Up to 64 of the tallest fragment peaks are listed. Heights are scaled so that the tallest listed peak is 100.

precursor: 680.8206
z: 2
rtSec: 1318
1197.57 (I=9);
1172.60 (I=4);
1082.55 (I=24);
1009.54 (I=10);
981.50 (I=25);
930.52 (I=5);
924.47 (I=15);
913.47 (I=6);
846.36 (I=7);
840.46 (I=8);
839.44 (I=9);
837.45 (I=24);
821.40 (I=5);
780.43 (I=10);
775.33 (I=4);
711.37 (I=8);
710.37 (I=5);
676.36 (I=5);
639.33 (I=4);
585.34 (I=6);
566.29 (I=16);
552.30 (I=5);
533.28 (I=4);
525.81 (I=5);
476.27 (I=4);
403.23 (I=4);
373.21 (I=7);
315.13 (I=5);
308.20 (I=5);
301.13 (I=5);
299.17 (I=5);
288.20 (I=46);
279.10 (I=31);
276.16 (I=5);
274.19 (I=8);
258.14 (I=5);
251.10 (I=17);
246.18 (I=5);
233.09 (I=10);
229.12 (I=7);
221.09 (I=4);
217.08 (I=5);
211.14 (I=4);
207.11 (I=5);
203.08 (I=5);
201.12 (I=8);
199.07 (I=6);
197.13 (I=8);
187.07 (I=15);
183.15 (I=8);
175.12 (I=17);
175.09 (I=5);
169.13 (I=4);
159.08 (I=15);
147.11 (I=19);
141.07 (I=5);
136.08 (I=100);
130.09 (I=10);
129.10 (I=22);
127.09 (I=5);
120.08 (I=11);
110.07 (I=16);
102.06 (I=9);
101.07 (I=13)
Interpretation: YDTGSGTIYDLR
Assignment confidence: high
Also possible: nothing close
Modified residues: none
Precursor error: -2.9 ppm
Share of listed intensity explained: 54%
Taxon: Homo sapiens
Measured neutral mass: 1359.627 Da
Peak labels:
136.08 imm Y
288.20 y2+
279.10 b2+
981.50 y9+
837.45 y7+
1082.55 y10+
175.12 y1+
251.10 a2+
566.29 y4+
159.08 int(TG)
924.47 y8+
780.43 y6+
1197.57 y11+
201.12 int(DL-CO)
229.12 int(DL)
199.07 int(DT-H2O)
141.07 int(TG-H2O)
217.08 int(DT)
403.23 y3+

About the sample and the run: Sample organism: Homo sapiens. Sample conditions: run type: fraction series; strain: Hep3B; material: cells; health: hepatocellular carcinoma; method: Q Exactive, data-dependent LC-MS/MS; fraction: fraction 23. Fragmentation was done with HCD.